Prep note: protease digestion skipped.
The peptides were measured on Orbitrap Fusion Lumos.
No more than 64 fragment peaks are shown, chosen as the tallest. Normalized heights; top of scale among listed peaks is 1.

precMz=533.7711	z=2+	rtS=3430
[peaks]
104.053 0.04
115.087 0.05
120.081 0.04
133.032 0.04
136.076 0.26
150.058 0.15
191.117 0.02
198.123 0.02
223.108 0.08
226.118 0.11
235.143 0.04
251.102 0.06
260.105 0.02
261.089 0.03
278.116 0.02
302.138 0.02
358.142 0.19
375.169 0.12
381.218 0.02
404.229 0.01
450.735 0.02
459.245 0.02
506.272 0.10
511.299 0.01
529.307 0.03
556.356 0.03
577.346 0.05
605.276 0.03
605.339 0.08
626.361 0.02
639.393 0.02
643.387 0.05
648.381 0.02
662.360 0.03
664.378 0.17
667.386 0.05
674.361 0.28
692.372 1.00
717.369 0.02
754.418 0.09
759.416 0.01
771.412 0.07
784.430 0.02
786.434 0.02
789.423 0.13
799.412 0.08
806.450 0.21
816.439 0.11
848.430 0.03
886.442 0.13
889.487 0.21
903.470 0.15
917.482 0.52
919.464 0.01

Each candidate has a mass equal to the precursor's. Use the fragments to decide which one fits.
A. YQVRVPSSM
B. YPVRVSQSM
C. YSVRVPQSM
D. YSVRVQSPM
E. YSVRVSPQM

Answer: E
How many b and y ions match? 4 for A, 4 for B, 9 for C, 9 for D and 13 for E.

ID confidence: high
Peak assignments: 104.053 [imm(M)] | 136.076 [imm(Y)] | 150.058 [y1] | 198.123 [internal PQ-CO] | 223.108 [a2] | 226.118 [internal PQ] | 251.102 [b2] | 260.105 [y2-H2O] | 261.089 [y2-NH3] | 278.116 [y2] | 358.142 [y3-NH3] | 375.169 [y3] | 450.735 [b8-NH3++] | 459.245 [b8++] | 506.272 [b4] | 577.346 [a5] | 605.339 [b5] | 664.378 [a6] | 674.361 [b6-H2O] | 692.372 [b6] | 717.369 [y6] | 771.412 [b7-H2O] | 789.423 [b7] | 799.412 [y7-NH3] | 816.439 [y7] | 886.442 [y8-NH3] | 889.487 [a8] | 903.470 [y8] | 917.482 [b8]